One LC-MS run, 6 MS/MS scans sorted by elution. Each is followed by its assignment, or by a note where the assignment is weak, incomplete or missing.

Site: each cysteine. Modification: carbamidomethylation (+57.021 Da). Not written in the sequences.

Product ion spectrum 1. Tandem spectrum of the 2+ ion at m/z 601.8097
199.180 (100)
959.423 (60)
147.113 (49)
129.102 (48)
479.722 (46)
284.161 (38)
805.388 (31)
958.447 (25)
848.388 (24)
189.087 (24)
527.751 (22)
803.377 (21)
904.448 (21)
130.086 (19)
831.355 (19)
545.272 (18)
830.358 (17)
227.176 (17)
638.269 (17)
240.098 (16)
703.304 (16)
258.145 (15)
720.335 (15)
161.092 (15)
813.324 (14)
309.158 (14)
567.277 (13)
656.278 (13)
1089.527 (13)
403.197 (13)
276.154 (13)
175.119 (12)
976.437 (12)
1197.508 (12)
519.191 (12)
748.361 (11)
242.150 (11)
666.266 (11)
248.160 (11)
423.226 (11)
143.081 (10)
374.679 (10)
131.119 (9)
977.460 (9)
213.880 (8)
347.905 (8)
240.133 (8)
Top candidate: LLQQH[+15.9949]GSFEK [0.90]
Calculated monoisotopic mass: 1201.6091 Da; Residues whose order the peaks leave open: G6-S7
Fragment matches: 147.11 y1 +K, 276.15 y2 +E, 423.23 y3 +F, 567.28 y5 +GS, 720.34 y6 +H[+15.9949], 848.39 y7 +Q, 976.44 y8 +Q, 1089.53 y9 +L, 545.27 y9^2+, 227.18 b2 +LL, 129.10 y1-18, 130.09 y1-17, 258.15 y2-18, 703.30 y6-17, 831.36 y7-17, 958.45 y8-18, 959.42 y8-17, 479.72 y8-18^2+, 199.18 a2, 242.15 internal-LQ

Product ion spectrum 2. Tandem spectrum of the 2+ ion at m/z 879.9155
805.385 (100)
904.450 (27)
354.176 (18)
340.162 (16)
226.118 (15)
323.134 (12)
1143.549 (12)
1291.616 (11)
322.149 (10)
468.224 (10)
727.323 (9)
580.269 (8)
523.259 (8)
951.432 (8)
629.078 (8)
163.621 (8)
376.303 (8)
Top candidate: NPQQMQQVPQGN[+0.9840]NFK [0.65]; or NPQQMQQVPQGNN[+0.9840]FK [0.30]
Too few site-determining ions to place the modification firmly.
Fragment matches for the leading candidate: 523.26 y4, 580.27 y5 +G, 805.39 y7 +PQ, 904.45 y8 +V, 1291.62 y11 +MQQ, 340.16 b3 +NPQ, 468.22 b4 +Q, 727.32 b6 +MQ, 1143.55 y10-17, 322.15 b3-18, 323.13 b3-17, 226.12 internal-PQ, 354.18 internal-PQQ

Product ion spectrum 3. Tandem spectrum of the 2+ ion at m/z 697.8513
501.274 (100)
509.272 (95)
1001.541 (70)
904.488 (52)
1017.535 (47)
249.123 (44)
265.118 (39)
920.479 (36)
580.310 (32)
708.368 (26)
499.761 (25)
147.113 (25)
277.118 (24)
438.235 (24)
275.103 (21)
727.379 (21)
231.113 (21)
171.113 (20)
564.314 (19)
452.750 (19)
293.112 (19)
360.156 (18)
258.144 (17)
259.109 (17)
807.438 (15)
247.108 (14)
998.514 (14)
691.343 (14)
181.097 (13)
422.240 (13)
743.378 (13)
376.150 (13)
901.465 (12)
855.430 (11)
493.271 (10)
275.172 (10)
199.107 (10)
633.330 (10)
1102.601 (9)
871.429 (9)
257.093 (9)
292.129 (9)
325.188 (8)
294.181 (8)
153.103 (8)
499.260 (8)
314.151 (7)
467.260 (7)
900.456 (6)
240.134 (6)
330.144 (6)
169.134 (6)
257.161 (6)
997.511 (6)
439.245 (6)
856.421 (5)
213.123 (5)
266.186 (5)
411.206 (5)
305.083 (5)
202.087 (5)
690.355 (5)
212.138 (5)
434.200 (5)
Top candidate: unassigned

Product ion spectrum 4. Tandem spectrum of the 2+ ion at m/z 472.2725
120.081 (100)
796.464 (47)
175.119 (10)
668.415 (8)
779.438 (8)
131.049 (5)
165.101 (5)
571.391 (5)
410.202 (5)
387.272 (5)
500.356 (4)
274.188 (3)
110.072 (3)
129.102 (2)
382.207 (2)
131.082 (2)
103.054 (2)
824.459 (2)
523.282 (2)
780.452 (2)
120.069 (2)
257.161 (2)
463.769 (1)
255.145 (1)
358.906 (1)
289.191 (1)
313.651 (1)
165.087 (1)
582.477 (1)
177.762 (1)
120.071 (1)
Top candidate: FYVLFVR [0.60]; or FYVLVFR [0.35]
The fragments do not clearly separate these candidates.
Fragment matches for the leading candidate: 175.12 y1 +R, 274.19 y2 +V, 796.46 y6, 410.20 b3 +FYV, 523.28 b4 +L, 257.16 y2-17, 779.44 y6-17, 382.21 a3, 463.77 precursor-17^2+, 120.08 immonium F

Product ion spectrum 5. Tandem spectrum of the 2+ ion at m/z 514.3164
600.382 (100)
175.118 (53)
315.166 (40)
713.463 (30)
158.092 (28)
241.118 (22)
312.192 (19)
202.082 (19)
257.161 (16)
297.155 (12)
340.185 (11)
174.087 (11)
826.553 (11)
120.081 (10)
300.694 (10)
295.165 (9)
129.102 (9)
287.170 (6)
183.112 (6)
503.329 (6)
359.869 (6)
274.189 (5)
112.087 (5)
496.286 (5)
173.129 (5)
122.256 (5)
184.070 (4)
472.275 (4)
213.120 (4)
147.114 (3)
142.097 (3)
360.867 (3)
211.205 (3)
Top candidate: NSLLPSLKR [0.99]
Calculated monoisotopic mass: 1026.6186 Da; Residues whose order the peaks leave open: N1-S2, S6-K8
Fragment matches: 175.12 y1 +R, 503.33 y4 +SLK, 600.38 y5 +P, 300.69 y5^2+, 713.46 y6 +L, 826.55 y7 +L, 202.08 b2 +NS, 315.17 b3 +L, 158.09 y1-17, 184.07 b2-18, 297.16 b3-18, 174.09 a2, 287.17 a3, 112.09 immonium R-17

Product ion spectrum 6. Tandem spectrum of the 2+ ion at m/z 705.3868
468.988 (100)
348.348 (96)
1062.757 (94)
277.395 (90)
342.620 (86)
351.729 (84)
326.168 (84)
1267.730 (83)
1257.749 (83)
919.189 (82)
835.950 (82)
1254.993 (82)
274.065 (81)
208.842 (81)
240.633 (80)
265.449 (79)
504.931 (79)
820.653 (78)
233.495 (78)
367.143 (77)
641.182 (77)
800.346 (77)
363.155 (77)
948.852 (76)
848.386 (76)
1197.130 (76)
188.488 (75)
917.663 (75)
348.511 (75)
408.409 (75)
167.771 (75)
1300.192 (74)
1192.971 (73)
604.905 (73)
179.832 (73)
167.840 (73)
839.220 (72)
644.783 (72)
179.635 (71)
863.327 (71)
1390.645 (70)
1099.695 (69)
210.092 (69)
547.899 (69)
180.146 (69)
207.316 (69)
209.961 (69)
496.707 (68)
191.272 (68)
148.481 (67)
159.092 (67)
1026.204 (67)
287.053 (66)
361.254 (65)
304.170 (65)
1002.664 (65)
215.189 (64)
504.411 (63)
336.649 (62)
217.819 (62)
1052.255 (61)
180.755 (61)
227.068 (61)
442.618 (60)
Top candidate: GLHSGWARKLER [0.25]; or CDMSKLITTIVK isolated at M+1 [0.25]
The fragments do not clearly separate these candidates.
Fragment matches for the leading candidate: 159.09 immonium W

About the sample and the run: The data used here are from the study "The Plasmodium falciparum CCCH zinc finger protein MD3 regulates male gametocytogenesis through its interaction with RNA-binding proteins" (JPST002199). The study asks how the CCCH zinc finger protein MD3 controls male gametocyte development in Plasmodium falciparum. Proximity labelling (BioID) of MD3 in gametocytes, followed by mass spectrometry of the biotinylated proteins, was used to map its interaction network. BioID proximity labelling in gametocytes, streptavidin enrichment of biotinylated proteins, then LC-MS/MS proteomics. Conditions of this sample: organism: Plasmodium falciparum. Digestion protease: trypsin. The peptide ions were fragmented by HCD.